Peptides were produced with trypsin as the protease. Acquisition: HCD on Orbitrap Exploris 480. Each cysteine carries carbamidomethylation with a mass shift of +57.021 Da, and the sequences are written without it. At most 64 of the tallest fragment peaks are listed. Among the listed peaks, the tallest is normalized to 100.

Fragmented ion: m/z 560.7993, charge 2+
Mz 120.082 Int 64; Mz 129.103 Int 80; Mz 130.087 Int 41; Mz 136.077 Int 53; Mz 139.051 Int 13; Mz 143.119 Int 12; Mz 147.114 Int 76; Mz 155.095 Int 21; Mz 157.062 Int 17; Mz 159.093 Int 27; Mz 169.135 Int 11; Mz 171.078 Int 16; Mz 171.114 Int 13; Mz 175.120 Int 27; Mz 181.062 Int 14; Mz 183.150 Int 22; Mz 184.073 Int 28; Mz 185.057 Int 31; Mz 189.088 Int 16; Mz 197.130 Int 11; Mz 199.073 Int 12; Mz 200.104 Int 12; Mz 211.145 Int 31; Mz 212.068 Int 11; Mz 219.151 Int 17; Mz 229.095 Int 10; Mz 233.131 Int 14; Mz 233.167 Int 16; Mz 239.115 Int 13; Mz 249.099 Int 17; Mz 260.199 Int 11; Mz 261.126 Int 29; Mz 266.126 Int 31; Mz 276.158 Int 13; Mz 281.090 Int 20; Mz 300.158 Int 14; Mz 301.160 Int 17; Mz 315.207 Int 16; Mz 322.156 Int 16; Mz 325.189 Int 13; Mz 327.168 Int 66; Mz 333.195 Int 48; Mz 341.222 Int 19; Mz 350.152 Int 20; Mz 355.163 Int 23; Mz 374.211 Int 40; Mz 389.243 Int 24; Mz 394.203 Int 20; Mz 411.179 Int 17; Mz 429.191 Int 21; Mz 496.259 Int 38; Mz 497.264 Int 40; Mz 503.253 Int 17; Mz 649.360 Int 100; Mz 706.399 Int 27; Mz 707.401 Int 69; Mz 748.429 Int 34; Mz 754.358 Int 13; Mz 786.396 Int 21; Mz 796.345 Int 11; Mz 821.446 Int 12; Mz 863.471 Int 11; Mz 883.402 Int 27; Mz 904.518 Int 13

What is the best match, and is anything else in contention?
ESGVVPYLEK
Posterior probability: 99%
Other candidates: none close

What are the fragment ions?
147.114 y1, 276.158 y2, 389.243 y3, 649.360 y5, 748.429 y6, 904.518 y8, 129.103 y1-H2O, 130.087 y1-NH3, 199.073 b2-H2O, 355.163 b4-H2O, 189.088 a2, 374.211 internal PYL, 503.253 internal PYLE, 136.077 immonium Y

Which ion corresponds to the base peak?
m/z 649.360 is due to y5, that is, the last 5 residues (PYLEK), charge 1+.

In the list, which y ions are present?
y1, y2, y3, y5, y6 and y8.

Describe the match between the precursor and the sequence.
The expected m/z is 560.7979, making the error +2.5 ppm.